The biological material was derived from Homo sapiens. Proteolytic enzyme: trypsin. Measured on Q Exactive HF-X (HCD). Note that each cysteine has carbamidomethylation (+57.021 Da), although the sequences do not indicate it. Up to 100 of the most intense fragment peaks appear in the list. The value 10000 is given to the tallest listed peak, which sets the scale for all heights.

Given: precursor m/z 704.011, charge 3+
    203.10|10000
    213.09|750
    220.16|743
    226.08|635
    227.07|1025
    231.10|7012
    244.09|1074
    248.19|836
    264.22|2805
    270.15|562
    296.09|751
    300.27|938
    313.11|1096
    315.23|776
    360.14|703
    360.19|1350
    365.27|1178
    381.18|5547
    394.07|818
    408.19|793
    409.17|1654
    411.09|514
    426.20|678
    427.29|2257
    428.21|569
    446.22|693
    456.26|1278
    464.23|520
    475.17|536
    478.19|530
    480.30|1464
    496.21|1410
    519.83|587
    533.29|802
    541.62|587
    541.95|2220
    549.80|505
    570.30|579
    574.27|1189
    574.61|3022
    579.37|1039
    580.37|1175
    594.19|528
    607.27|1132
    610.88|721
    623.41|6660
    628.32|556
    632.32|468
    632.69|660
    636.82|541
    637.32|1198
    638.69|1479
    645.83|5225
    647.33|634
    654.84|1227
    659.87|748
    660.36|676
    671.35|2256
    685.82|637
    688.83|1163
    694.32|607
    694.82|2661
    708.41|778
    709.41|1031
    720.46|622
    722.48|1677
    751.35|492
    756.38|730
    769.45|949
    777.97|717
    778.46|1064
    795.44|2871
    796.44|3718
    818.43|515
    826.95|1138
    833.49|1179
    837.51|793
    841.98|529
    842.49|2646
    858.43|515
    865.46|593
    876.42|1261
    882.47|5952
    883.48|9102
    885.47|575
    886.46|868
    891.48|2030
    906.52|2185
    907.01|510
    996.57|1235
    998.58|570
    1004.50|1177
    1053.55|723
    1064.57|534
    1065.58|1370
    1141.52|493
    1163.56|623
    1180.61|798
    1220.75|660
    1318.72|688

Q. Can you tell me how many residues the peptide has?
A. Residues: 17.

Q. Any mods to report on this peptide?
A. Yes. Mods: a SILAC label on K6, phosphorylation on S7, a SILAC label on K9, phosphorylation on S10 and a SILAC label on K17.

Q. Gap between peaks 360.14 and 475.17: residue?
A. Peak-to-peak difference 115.03; matches aspartate (D), residue mass 115.03.

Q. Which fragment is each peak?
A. 264.22: y2+ +LK[Label:2H(4)]; 427.29: y3+ +Y; 623.41: y5+ +PV; 722.48: y6+ +V; 837.51: y7+ +D; 1004.50: y8+ +S[Phospho]; 818.43: y13++; 231.10: b2+ +TE; 360.14: b3+ +E; 475.17: b4+ +D; 694.32: b6+ +SK[Label:2H(4)]; 906.52: y8-H3PO4+; 519.83: y9-H3PO4++; 1318.72: y11-H3PO4+; 659.87: y11-H3PO4++; 769.45: y13-H3PO4++; 826.95: y14-H3PO4++; 891.48: y15-H3PO4++; 213.09: b2-H2O+; 876.42: b8-H3PO4+; 203.10: a2+; 671.35: parent-H3PO4+++; 360.19: internal PVY; 464.23: internal EDSK[Label:2H(4)]

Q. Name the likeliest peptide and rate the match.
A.
* TEEDSK[Label:2H(4)]S[Phospho]IK[Label:2H(4)]S[Phospho]DVPVYLK[Label:2H(4)], probability 95%

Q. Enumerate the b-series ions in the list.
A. b2, b3, b4 and b6.

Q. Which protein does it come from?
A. Centrosomal protein of 170 kDa (CEP170, Q5SW79), residues 350 to 366.

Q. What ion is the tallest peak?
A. Identity of m/z 203.10: a2+ - the first 2 residues (TE), charge 1+, minus CO.

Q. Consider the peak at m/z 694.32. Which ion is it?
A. m/z 694.32 corresponds to b6+, i.e. the first 6 residues (TEEDSK), charge 1+.